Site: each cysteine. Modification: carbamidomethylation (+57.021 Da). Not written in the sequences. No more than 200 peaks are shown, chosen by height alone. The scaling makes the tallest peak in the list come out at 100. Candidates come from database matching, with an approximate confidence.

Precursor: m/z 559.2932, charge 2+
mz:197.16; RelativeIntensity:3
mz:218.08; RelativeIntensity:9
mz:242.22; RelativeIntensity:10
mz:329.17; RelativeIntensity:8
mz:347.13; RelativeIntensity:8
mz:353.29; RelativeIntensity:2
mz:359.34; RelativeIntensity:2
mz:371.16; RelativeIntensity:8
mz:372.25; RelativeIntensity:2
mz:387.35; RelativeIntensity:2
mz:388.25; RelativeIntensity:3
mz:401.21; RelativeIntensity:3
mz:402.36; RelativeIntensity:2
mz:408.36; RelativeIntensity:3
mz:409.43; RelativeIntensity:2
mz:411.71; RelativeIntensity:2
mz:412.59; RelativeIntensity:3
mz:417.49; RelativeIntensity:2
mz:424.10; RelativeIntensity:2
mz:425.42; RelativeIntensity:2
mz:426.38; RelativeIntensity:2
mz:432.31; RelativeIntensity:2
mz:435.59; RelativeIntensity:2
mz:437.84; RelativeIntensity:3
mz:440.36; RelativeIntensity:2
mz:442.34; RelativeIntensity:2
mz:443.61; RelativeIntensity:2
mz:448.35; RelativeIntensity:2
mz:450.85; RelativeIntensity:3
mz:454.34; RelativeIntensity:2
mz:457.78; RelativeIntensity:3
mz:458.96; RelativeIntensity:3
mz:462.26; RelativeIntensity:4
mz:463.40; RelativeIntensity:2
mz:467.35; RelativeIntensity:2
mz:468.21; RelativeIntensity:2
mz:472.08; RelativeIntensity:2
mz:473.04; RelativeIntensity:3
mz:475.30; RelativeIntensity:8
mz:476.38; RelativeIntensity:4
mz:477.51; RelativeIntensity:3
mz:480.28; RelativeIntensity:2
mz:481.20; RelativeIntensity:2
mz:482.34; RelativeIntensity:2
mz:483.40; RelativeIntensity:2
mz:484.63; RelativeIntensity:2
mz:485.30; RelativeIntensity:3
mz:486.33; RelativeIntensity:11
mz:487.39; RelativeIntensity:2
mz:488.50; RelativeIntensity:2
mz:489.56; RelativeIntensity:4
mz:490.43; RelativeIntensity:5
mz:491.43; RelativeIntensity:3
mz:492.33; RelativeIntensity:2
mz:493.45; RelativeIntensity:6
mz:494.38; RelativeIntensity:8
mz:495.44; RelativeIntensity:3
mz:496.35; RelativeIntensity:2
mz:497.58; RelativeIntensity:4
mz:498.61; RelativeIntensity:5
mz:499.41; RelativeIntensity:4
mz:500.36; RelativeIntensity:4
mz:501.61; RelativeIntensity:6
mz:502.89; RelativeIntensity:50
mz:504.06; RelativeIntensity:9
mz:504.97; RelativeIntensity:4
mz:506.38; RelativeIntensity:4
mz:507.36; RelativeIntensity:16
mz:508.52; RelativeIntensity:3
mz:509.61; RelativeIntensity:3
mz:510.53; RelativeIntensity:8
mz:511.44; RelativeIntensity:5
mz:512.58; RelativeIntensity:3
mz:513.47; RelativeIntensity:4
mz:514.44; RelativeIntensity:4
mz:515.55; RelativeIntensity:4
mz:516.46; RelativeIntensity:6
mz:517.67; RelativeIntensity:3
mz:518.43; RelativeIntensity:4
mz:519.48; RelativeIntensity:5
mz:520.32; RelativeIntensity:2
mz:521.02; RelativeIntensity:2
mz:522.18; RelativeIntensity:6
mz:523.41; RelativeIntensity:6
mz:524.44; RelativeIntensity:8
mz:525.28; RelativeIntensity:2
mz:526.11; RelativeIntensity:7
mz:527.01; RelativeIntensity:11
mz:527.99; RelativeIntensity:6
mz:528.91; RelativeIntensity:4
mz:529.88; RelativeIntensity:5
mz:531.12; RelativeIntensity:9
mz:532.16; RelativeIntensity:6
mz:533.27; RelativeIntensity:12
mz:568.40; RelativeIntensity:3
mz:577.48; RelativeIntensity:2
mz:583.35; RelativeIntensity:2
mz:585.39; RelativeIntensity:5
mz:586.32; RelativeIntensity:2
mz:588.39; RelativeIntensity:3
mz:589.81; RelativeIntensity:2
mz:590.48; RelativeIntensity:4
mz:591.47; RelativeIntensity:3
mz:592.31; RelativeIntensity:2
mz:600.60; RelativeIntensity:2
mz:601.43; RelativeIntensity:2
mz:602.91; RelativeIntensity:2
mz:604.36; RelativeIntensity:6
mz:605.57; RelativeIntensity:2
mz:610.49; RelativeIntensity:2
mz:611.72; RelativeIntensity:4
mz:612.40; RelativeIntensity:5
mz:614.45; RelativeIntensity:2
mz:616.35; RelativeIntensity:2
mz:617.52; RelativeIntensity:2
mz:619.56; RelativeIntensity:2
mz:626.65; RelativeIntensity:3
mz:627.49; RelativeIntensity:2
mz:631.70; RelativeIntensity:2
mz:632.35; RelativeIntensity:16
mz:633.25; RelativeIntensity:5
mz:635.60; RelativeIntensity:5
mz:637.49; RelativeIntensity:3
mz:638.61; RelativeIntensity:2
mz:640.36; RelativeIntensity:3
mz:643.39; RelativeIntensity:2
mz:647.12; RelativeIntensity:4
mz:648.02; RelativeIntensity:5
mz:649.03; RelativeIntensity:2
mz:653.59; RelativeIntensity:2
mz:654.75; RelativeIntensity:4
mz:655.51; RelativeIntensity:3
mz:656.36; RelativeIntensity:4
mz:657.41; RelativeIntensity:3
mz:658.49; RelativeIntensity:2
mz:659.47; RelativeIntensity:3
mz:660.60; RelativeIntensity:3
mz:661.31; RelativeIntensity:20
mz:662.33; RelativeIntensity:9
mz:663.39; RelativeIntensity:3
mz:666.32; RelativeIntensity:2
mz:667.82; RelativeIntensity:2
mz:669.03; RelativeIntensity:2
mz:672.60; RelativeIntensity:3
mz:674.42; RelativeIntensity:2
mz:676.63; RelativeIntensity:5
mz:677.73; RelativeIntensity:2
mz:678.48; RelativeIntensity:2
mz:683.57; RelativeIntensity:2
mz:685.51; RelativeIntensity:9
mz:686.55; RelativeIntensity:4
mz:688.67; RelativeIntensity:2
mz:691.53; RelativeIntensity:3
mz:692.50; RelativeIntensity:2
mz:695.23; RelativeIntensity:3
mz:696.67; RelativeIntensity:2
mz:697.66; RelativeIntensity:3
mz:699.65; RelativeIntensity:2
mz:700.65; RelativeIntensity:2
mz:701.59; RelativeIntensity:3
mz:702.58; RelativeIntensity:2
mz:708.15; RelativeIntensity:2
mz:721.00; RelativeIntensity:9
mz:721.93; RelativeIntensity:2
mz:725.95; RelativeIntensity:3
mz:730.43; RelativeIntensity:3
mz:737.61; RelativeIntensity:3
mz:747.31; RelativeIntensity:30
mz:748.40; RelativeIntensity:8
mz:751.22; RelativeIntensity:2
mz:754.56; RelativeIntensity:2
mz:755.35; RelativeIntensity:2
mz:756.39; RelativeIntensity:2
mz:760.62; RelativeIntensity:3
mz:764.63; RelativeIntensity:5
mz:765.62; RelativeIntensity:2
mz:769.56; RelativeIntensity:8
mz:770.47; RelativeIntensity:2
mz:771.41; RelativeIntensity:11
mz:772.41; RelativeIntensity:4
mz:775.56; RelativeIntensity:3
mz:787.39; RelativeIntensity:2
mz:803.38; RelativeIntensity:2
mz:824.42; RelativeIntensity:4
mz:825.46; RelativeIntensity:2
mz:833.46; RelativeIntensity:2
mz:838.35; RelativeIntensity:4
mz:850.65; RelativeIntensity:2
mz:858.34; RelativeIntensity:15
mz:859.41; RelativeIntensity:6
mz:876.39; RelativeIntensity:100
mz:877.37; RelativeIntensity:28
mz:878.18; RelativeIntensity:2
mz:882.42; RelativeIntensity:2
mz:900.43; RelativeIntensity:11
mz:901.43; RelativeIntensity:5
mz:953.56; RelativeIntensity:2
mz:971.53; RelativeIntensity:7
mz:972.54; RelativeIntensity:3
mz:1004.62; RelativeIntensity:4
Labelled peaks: y2 +AK at 218.08, y3 +E at 347.13, y4 +D at 462.26, y5 +A at 533.27, y6 +V at 632.35, y7 +D at 747.31, y8 +E at 876.39, y9^2 +K at 502.89, b2 +LK at 242.22, b3 +E at 371.16, b4 +D at 486.33, b5 +V at 585.39, b6 +A at 656.36, b7 +D at 771.41, b8 +E at 900.43, b9 +A at 971.53, y8-H2O at 858.34, b4-H2O at 468.21, b8-H2O at 882.42, b3 M+1 at 372.25, b4 M+1 at 487.39, b5 M+1 at 586.32, y6 M+1 at 633.25, y7 M+1 at 748.40, b7 M+1 at 772.41, y8 M+1 at 877.37, b8 M+1 at 901.43, b9 M+1 at 972.54
Putative peptide: LKEDVADEAK - confident
Explained intensity: 38% | Residues whose order the peaks leave open: none

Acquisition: Organism of origin: Arabidopsis thaliana. Protease: trypsin. Precursors were fragmented using CID; instrument: LTQ Orbitrap Velos. MS2 resolution: low (0.5 m/z tolerance).